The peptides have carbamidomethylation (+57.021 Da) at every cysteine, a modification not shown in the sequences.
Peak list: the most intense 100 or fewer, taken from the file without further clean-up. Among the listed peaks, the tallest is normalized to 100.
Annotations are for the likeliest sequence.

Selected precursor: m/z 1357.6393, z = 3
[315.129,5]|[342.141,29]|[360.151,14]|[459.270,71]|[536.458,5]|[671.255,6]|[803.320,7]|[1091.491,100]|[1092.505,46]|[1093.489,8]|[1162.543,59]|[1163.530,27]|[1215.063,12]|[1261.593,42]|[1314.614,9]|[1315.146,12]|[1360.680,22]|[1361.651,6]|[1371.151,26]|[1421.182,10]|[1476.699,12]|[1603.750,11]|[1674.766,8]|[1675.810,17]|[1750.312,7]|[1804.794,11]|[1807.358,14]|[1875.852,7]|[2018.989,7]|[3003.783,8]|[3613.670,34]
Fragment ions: y4 (459.270); y10 (1091.491); y11 (1162.543); y12 (1261.593); y13 (1360.680); y16 (1603.750); y17 (1674.766); b4 (360.151); b8 (803.320); y27-18^2 (1361.651); b4-18 (342.141); b7-17 (671.255); int AGAD (315.129)
Sequence: NSGTVDNDSTLQVLAEISQSHAEAGADVVAPSAMMDGQVR (about even, 60%)
Observed mass: 4069.896 Da

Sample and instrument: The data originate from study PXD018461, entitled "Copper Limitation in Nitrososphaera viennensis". Source organism: Nitrososphaera viennensis EN76. Experimental condition: strain: EN76; material: cells; treatment: copper limitation (TETA chelator); time: 13 days; extract: TRIzol protein extract. The proteins were cleaved with trypsin. Instrument: Q Exactive Plus. Charge deconvolution was applied to those fragments whose charge was readable.